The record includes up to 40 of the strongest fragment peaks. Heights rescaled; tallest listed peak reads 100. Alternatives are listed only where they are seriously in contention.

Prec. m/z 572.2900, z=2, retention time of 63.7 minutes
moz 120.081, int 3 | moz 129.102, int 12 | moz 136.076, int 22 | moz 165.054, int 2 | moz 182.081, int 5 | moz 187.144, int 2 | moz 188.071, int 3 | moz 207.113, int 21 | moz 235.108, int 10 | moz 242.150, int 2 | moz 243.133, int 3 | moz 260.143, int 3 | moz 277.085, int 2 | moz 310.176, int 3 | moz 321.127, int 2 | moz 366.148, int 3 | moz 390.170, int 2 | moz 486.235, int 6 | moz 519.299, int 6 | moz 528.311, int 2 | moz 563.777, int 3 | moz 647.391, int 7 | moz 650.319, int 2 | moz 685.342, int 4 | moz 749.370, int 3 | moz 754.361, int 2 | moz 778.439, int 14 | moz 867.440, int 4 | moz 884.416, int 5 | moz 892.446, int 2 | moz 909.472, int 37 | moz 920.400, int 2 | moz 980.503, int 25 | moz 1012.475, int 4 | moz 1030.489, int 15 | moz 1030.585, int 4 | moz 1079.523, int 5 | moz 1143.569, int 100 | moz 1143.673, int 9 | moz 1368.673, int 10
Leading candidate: YAMMKKMQL
Confidence: 99%
Modifications: none | Calculated mass: 1142.5650 Da | Intensity explained: 72% | Bonds covered: 7 of 8 | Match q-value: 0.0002 | Source protein: Tyrosine-protein kinase JAK1 (JAK1, P23458) | Protein positions: 200-208 | Organism: Homo sapiens | Residues the ladder does not order: K6-M7
Interpreted peaks:
moz 120.081, int 3, assignment ? | moz 129.102, int 12, assignment ? | moz 136.076, int 22, assignment Y immonium | moz 165.054, int 2, assignment ? | moz 182.081, int 5, assignment ? | moz 187.144, int 2, assignment ? | moz 188.071, int 3, assignment ? | moz 207.113, int 21, assignment a2 | moz 235.108, int 10, assignment b2 | moz 242.150, int 2, assignment y2-H2O | moz 243.133, int 3, assignment y2-NH3 | moz 260.143, int 3, assignment MK internal | moz 277.085, int 2, assignment ? | moz 310.176, int 3, assignment ? | moz 321.127, int 2, assignment ? | moz 366.148, int 3, assignment b3 | moz 390.170, int 2, assignment ? | moz 486.235, int 6, assignment ? | moz 519.299, int 6, assignment y4 | moz 528.311, int 2, assignment ? | moz 563.777, int 3, assignment p-NH3^2+ | moz 647.391, int 7, assignment y5 | moz 650.319, int 2, assignment ? | moz 685.342, int 4, assignment ? | moz 749.370, int 3, assignment ? | moz 754.361, int 2, assignment ? | moz 778.439, int 14, assignment y6 | moz 867.440, int 4, assignment ? | moz 884.416, int 5, assignment b7 | moz 892.446, int 2, assignment y7-NH3 | moz 909.472, int 37, assignment y7 | moz 920.400, int 2, assignment ? | moz 980.503, int 25, assignment y8 | moz 1012.475, int 4, assignment b8 | moz 1030.489, int 15, assignment ? | moz 1030.585, int 4, assignment ? | moz 1079.523, int 5, assignment ? | moz 1143.569, int 100, assignment p | moz 1143.673, int 9, assignment ? | moz 1368.673, int 10, assignment ?

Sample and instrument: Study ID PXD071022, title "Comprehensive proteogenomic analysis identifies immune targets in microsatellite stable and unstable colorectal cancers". The specimen is from Homo sapiens. Sample details: material: primary tumor tissue (colon); clinical group: colorectal signet ring cell carcinoma; extract: HLA class I peptides (W6/32 immunoprecipitation). The peptides were not produced by a protease digestion step. The measurements were made on Orbitrap Ascend.